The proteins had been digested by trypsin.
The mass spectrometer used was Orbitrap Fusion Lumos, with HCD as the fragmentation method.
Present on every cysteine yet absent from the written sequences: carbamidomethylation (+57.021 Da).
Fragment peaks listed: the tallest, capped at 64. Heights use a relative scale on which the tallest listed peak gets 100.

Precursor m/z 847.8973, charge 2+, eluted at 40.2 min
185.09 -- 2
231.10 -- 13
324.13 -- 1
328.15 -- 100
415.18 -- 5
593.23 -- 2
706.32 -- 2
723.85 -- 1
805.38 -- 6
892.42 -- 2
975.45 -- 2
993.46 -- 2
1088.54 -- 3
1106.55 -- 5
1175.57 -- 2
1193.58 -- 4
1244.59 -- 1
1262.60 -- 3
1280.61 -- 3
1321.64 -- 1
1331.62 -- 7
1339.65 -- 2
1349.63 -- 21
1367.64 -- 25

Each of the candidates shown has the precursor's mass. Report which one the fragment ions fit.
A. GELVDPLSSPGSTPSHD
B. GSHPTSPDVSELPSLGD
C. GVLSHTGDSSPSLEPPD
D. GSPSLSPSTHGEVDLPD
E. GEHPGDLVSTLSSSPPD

E.

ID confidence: 0.99
Fragment annotation:
  328.15 y3
  1367.64 b14
  1349.63 b14-H2O
  231.10 y2
  805.38 b8
  415.18 y4
  1106.55 b11
  1193.58 b12
  1262.60 b13-H2O
  1280.61 b13
  1088.54 b11-H2O
  1339.65 a14
  706.32 b7
  993.46 b10
  185.09 int SP
  975.45 b10-H2O
  892.42 b9
  593.23 b6
  1175.57 b12-H2O
  723.85 b15-H2O 2+
  324.13 b3